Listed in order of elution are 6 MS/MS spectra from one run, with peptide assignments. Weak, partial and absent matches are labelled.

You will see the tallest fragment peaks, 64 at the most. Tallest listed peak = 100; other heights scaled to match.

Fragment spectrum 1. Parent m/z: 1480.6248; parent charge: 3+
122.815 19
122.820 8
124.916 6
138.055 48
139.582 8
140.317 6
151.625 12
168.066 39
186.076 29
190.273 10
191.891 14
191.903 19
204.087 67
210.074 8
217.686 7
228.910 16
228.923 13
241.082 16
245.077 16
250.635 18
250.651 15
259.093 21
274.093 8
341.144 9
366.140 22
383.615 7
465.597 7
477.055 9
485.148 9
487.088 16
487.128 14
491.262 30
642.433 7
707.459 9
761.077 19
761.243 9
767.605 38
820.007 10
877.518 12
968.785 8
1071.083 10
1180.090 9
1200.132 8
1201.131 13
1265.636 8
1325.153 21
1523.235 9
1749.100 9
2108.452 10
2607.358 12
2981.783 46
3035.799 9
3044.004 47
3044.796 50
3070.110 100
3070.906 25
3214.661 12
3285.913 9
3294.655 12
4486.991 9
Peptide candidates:
  [TMTpro]-K[TMTpro]K[TMTpro]NEPEDEEEEEEEEEEEDDEEEEEDEE, probability 60%
Precursor neutral mass: 4438.853 Da
Explained peaks:
122.815 19 ?
122.820 8 ?
124.916 6 ?
138.055 48 ?
139.582 8 ?
140.317 6 ?
151.625 12 ?
168.066 39 ?
186.076 29 ?
190.273 10 ?
191.891 14 ?
191.903 19 ?
204.087 67 ?
210.074 8 ?
217.686 7 ?
228.910 16 ?
228.923 13 ?
241.082 16 ?
245.077 16 ?
250.635 18 ?
250.651 15 ?
259.093 21 y2-H2O
274.093 8 ?
341.144 9 ?
366.140 22 ?
383.615 7 ?
465.597 7 ?
477.055 9 ?
485.148 9 ?
487.088 16 ?
487.128 14 ?
491.262 30 ?
642.433 7 b3++
707.459 9 ?
761.077 19 ?
761.243 9 y6-H2O
767.605 38 ?
820.007 10 b6++
877.518 12 b7++
968.785 8 ?
1071.083 10 b10++
1180.090 9 ?
1200.132 8 b12++
1201.131 13 ?
1265.636 8 ?
1325.153 21 ?
1523.235 9 ?
1749.100 9 ?
2108.452 10 ?
2607.358 12 ?
2981.783 46 ?
3035.799 9 ?
3044.004 47 ?
3044.796 50 ?
3070.110 100 ?
3070.906 25 ?
3214.661 12 ?
3285.913 9 ?
3294.655 12 ?
4486.991 9 ?

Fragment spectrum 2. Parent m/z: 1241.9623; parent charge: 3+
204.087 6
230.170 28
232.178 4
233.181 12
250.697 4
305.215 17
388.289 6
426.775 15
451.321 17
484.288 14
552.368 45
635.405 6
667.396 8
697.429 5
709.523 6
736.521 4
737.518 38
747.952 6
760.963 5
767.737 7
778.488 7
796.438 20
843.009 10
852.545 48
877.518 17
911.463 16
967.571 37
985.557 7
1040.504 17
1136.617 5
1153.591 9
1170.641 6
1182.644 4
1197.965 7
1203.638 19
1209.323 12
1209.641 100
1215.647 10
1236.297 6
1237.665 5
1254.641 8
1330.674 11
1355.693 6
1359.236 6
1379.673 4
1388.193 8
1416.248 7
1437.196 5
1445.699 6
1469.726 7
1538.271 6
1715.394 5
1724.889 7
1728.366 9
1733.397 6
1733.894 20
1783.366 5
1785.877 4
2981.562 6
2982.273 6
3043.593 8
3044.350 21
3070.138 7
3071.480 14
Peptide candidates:
  [TMTpro]-K[TMTpro]NDGVK[TMTpro]ES[Phospho]SESTNTTIEDEDTK[TMTpro], probability 30%
  [TMTpro]-K[TMTpro]NDGVK[TMTpro]ESS[Phospho]ESTNTTIEDEDTK[TMTpro], probability 25%
  [TMTpro]-K[TMTpro]NDGVK[TMTpro]ESSES[Phospho]TNTTIEDEDTK[TMTpro], probability 25%
  [TMTpro]-K[TMTpro]NDGVK[TMTpro]ESSEST[Phospho]NTTIEDEDTK[TMTpro], probability 15%
Source protein: Calcium/calmodulin-dependent protein kinase type II subunit alpha (Camk2a, P11798)
Taxon: Mus musculus
Precursor neutral mass: 3722.865 Da
Explained peaks, assuming the first:
204.087 6 ?
230.170 28 ?
232.178 4 ?
233.181 12 ?
250.697 4 ?
305.215 17 tag ion
388.289 6 ?
426.775 15 ?
451.321 17 y1
484.288 14 ?
552.368 45 y2
635.405 6 ?
667.396 8 y3
697.429 5 ?
709.523 6 a1
736.521 4 ?
737.518 38 b1
747.952 6 ?
760.963 5 ?
767.737 7 ?
778.488 7 ?
796.438 20 y4
843.009 10 ?
852.545 48 ?
877.518 17 ?
911.463 16 y5
967.571 37 ?
985.557 7 ?
1040.504 17 y6
1136.617 5 ?
1153.591 9 y7
1170.641 6 ?
1182.644 4 ?
1197.965 7 ?
1203.638 19 ?
1209.323 12 p-H3PO4+++
1209.641 100 ?
1215.647 10 ?
1236.297 6 p-NH3+++
1237.665 5 ?
1254.641 8 y8
1330.674 11 y19-H3PO4++
1355.693 6 y9
1359.236 6 ?
1379.673 4 y19++
1388.193 8 y20-H3PO4++
1416.248 7 ?
1437.196 5 ?
1445.699 6 ?
1469.726 7 y10
1538.271 6 ?
1715.394 5 ?
1724.889 7 ?
1728.366 9 ?
1733.397 6 ?
1733.894 20 ?
1783.366 5 ?
1785.877 4 ?
2981.562 6 ?
2982.273 6 ?
3043.593 8 ?
3044.350 21 ?
3070.138 7 ?
3071.480 14 ?

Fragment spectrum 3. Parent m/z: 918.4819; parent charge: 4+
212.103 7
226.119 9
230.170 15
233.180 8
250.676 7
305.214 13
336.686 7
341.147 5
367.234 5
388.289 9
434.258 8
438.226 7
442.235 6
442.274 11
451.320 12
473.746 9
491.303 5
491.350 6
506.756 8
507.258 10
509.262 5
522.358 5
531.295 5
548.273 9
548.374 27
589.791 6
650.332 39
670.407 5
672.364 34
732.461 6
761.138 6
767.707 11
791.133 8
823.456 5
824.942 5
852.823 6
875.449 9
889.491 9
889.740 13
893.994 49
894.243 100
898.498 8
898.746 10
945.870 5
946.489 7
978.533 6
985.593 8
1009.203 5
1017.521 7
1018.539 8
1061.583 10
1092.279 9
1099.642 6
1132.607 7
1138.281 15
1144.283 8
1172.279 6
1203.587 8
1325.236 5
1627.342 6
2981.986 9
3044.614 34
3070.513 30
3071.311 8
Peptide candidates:
  [TMTpro]-ESEPQAAADATEVK[TMTpro]ES[Phospho]TEEK[TMTpro]PK[TMTpro], probability 95%
Modified residues: a TMTpro tag on the N-terminus, a TMTpro tag on K14, phosphorylation on S16, a TMTpro tag on K20 and a TMTpro tag on K22
Cleavages seen: 10 of 21
Source protein: Brain acid soluble protein 1 (Basp1, Q91XV3)
Taxon: Mus musculus
Precursor neutral mass: 3669.898 Da
Explained peaks:
212.103 7 ?
226.119 9 ?
230.170 15 ?
233.180 8 ?
250.676 7 ?
305.214 13 tag ion
336.686 7 ?
341.147 5 ?
367.234 5 ?
388.289 9 ?
434.258 8 b1
438.226 7 ?
442.235 6 ?
442.274 11 ?
451.320 12 y1
473.746 9 ?
491.303 5 ?
491.350 6 ?
506.756 8 ?
507.258 10 ?
509.262 5 ?
522.358 5 ?
531.295 5 ?
548.273 9 ?
548.374 27 y2
589.791 6 ?
650.332 39 b3
670.407 5 y6++
672.364 34 ?
732.461 6 ?
761.138 6 ?
767.707 11 ?
791.133 8 ?
823.456 5 y13+++
824.942 5 ?
852.823 6 ?
875.449 9 b5
889.491 9 ?
889.740 13 ?
893.994 49 p-H3PO4++++
894.243 100 p-H3PO4++++ isotope
898.498 8 ?
898.746 10 ?
945.870 5 ?
946.489 7 b6
978.533 6 ?
985.593 8 y9-H3PO4++
1009.203 5 ?
1017.521 7 b7
1018.539 8 b14++
1061.583 10 ?
1092.279 9 ?
1099.642 6 y11-H3PO4++
1132.607 7 ?
1138.281 15 ?
1144.283 8 ?
1172.279 6 ?
1203.587 8 b9
1325.236 5 ?
1627.342 6 ?
2981.986 9 ?
3044.614 34 ?
3070.513 30 ?
3071.311 8 ?

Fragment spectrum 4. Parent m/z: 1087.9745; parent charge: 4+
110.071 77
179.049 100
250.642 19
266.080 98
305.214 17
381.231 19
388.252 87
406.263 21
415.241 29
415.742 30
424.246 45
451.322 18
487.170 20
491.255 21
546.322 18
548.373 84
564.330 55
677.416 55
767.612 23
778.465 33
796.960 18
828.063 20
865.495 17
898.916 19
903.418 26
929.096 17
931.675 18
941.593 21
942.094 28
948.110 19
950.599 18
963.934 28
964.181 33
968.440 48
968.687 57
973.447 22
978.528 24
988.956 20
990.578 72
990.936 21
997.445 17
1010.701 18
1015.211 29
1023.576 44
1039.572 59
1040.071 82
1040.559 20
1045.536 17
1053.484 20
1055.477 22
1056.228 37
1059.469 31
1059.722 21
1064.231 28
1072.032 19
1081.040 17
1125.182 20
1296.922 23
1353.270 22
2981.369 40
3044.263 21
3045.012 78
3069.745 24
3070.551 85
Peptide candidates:
  [TMTpro]-TASLTSASS[Phospho]VDGSRPQPC[Carbamidomethyl]AHSDSSEGMGQVNHTMEVSC[Carbamidomethyl], probability 20%
  [TMTpro]-TASLTSASSVDGS[Phospho]RPQPC[Carbamidomethyl]AHSDSSEGMGQVNHTMEVSC[Carbamidomethyl], probability 5%
  [TMTpro]-TASLTS[Phospho]ASSVDGSRPQPC[Carbamidomethyl]AHSDSSEGMGQVNHTMEVSC[Carbamidomethyl], probability 5%
  [TMTpro]-TASLTSASSVDGSRPQPC[Carbamidomethyl]AHS[Phospho]DSSEGMGQVNHTMEVSC[Carbamidomethyl], probability 5%
Precursor neutral mass: 4347.869 Da
Explained peaks, assuming the first:
110.071 77 imm H
179.049 100 y1
250.642 19 ?
266.080 98 y2
305.214 17 tag ion
381.231 19 ?
388.252 87 ?
406.263 21 b1
415.241 29 ?
415.742 30 ?
424.246 45 ?
451.322 18 ?
487.170 20 ?
491.255 21 ?
546.322 18 b3-H2O
548.373 84 ?
564.330 55 b3
677.416 55 b4
767.612 23 ?
778.465 33 b5
796.960 18 ?
828.063 20 ?
865.495 17 b6
898.916 19 ?
903.418 26 ?
929.096 17 ?
931.675 18 ?
941.593 21 ?
942.094 28 ?
948.110 19 ?
950.599 18 ?
963.934 28 ?
964.181 33 ?
968.440 48 ?
968.687 57 ?
973.447 22 ?
978.528 24 ?
988.956 20 ?
990.578 72 ?
990.936 21 ?
997.445 17 ?
1010.701 18 ?
1015.211 29 ?
1023.576 44 ?
1039.572 59 ?
1040.071 82 ?
1040.559 20 ?
1045.536 17 ?
1053.484 20 ?
1055.477 22 ?
1056.228 37 ?
1059.469 31 ?
1059.722 21 ?
1064.231 28 ?
1072.032 19 ?
1081.040 17 ?
1125.182 20 ?
1296.922 23 ?
1353.270 22 ?
2981.369 40 ?
3044.263 21 ?
3045.012 78 ?
3069.745 24 ?
3070.551 85 ?

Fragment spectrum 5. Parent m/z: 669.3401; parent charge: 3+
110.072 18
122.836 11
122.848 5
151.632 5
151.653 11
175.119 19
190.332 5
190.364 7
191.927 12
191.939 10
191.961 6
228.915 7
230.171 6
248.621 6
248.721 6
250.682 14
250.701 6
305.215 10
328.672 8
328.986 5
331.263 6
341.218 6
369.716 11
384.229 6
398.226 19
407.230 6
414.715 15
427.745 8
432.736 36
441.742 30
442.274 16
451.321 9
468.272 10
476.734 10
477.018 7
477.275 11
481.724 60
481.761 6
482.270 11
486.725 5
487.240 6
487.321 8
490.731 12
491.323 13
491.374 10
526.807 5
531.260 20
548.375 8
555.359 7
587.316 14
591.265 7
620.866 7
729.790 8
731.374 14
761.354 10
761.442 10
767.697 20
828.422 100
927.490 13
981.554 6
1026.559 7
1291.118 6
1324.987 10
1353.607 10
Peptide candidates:
  [TMTpro]-HLGGS[Phospho]GSVVPGSPSLDR, probability 95%
Modified residues: a TMTpro tag on the N-terminus and phosphorylation on S5
Cleavages seen: 8 of 16
Source protein: Tensin-1 (Tns1, E9Q0S6)
Taxon: Mus musculus
Precursor neutral mass: 2004.998 Da
Explained peaks:
110.072 18 imm H
122.836 11 ?
122.848 5 ?
151.632 5 ?
151.653 11 ?
175.119 19 y1
190.332 5 ?
190.364 7 ?
191.927 12 ?
191.939 10 ?
191.961 6 ?
228.915 7 ?
230.171 6 ?
248.621 6 ?
248.721 6 ?
250.682 14 ?
250.701 6 ?
305.215 10 tag ion
328.672 8 y6-H2O++
328.986 5 ?
331.263 6 ?
341.218 6 ?
369.716 11 b5-H3PO4++
384.229 6 ?
398.226 19 b6-H3PO4++
407.230 6 ?
414.715 15 y8++
427.745 8 ?
432.736 36 ?
441.742 30 b7-H3PO4++
442.274 16 b1
451.321 9 ?
468.272 10 ?
476.734 10 ?
477.018 7 ?
477.275 11 ?
481.724 60 b7-H2O++
481.761 6 ?
482.270 11 ?
486.725 5 ?
487.240 6 ?
487.321 8 ?
490.731 12 b7++
491.323 13 ?
491.374 10 ?
526.807 5 ?
531.260 20 b8-H2O++
548.375 8 ?
555.359 7 b2
587.316 14 y5
591.265 7 ?
620.866 7 ?
729.790 8 ?
731.374 14 y7
761.354 10 ?
761.442 10 ?
767.697 20 ?
828.422 100 y8
927.490 13 y9
981.554 6 b8-H3PO4
1026.559 7 y10
1291.118 6 ?
1324.987 10 ?
1353.607 10 ?

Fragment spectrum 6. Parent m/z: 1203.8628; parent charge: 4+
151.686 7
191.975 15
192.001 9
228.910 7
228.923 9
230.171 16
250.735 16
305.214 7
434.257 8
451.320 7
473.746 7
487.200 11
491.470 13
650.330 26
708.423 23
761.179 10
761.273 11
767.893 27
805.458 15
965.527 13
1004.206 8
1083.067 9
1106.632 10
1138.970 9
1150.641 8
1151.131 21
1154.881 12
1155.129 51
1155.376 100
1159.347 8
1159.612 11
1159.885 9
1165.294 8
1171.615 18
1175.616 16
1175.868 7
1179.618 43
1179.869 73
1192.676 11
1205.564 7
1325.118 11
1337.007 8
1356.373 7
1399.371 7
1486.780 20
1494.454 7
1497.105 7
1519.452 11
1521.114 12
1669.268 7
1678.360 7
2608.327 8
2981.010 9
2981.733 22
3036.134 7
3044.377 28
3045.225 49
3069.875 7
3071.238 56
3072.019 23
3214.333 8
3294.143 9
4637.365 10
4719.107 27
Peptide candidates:
  [TMTpro]-ESEPQAAADATEVK[TMTpro]ES[Phospho]T[Phospho]EEK[TMTpro]PK[TMTpro]DAADGEAK[TMTpro], probability 70%
  [TMTpro]-ESEPQAAADAT[Phospho]EVK[TMTpro]ES[Phospho]TEEK[TMTpro]PK[TMTpro]DAADGEAK[TMTpro], probability 10%
  [TMTpro]-ESEPQAAADAT[Phospho]EVK[TMTpro]EST[Phospho]EEK[TMTpro]PK[TMTpro]DAADGEAK[TMTpro], probability 5%
Source protein: Brain acid soluble protein 1 (Basp1, Q91XV3)
Taxon: Mus musculus
Precursor neutral mass: 4811.422 Da
Explained peaks, assuming the first:
151.686 7 ?
191.975 15 ?
192.001 9 ?
228.910 7 ?
228.923 9 ?
230.171 16 ?
250.735 16 ?
305.214 7 tag ion
434.257 8 b1
451.320 7 y1
473.746 7 ?
487.200 11 ?
491.470 13 ?
650.330 26 b3
708.423 23 y4
761.179 10 ?
761.273 11 ?
767.893 27 ?
805.458 15 y10++
965.527 13 y7
1004.206 8 ?
1083.067 9 b15++
1106.632 10 ?
1138.970 9 ?
1150.641 8 y13++
1151.131 21 ?
1154.881 12 ?
1155.129 51 ?
1155.376 100 ?
1159.347 8 ?
1159.612 11 ?
1159.885 9 ?
1165.294 8 ?
1171.615 18 ?
1175.616 16 ?
1175.868 7 ?
1179.618 43 ?
1179.869 73 ?
1192.676 11 ?
1205.564 7 ?
1325.118 11 ?
1337.007 8 ?
1356.373 7 ?
1399.371 7 ?
1486.780 20 ?
1494.454 7 ?
1497.105 7 ?
1519.452 11 ?
1521.114 12 ?
1669.268 7 ?
1678.360 7 ?
2608.327 8 ?
2981.010 9 ?
2981.733 22 ?
3036.134 7 ?
3044.377 28 ?
3045.225 49 ?
3069.875 7 ?
3071.238 56 ?
3072.019 23 ?
3214.333 8 ?
3294.143 9 ?
4637.365 10 ?
4719.107 27 ?

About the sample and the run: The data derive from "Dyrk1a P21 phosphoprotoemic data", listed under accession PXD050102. Sample from Mus musculus. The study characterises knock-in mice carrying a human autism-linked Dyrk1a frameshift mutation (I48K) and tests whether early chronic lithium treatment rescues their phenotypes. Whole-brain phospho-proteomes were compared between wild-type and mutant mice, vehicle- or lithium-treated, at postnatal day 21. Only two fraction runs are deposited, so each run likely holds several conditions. Recorded for this sample: material: whole brain; time: postnatal day 21; extract: phosphopeptide immunoaffinity enrichment. Peptides were produced with trypsin as the protease. Mass spectrometer: Orbitrap Fusion. Fragmentation method: HCD.